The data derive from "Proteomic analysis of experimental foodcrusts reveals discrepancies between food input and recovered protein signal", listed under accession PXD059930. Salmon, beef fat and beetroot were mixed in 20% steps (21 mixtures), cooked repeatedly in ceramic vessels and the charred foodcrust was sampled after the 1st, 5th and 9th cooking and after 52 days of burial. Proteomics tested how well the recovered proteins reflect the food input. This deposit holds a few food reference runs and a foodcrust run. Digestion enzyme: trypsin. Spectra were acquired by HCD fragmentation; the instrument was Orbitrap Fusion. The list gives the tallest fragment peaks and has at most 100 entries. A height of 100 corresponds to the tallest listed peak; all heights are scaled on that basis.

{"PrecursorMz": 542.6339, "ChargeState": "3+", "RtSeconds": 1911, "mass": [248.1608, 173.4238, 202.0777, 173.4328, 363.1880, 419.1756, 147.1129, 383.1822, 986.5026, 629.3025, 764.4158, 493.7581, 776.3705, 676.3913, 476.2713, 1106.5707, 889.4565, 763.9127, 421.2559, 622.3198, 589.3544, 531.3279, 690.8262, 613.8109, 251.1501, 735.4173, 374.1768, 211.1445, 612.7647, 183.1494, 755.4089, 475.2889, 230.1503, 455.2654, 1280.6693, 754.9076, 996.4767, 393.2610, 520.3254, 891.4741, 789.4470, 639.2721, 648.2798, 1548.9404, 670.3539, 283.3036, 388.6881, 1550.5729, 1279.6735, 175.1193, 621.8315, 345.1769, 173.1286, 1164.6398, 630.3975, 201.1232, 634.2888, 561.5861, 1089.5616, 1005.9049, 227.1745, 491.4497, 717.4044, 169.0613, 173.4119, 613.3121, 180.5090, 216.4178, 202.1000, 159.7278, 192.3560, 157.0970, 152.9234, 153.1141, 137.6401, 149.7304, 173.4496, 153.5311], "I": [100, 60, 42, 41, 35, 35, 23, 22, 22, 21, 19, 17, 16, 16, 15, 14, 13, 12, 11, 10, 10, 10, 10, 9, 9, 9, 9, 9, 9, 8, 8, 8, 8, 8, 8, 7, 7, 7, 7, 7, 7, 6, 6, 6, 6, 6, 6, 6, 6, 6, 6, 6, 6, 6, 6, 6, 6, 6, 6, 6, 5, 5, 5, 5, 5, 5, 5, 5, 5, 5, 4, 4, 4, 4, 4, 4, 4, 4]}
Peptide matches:
1. VGLLHSQNTSLLN(+0.98)TK | 55%
2. VGLLHSQNTSLIN(+0.98)TK | 40%
Matched peaks (top candidate): 147.1129 [y1] | 248.1608 [y2] | 363.1880 [y3] | 476.2713 [y4] | 589.3544 [y5] | 676.3913 [y6] | 891.4741 [y8] | 1106.5707 [y10] | 622.3198 [y11(2+)] | 763.9127 [y14(2+)] | 157.0970 [b2] | 520.3254 [b5] | 735.4173 [b7] | 230.1503 [y2-18] | 345.1769 [y3-18] | 613.3121 [y11-18(2+)] | 613.8109 [y11-17(2+)] | 670.3539 [y12-17(2+)] | 754.9076 [y14-18(2+)] | 755.4089 [y14-17(2+)] | 717.4044 [b7-18] | 421.2559 [internal GLLH] | 764.4158 [y14(2+) iso1]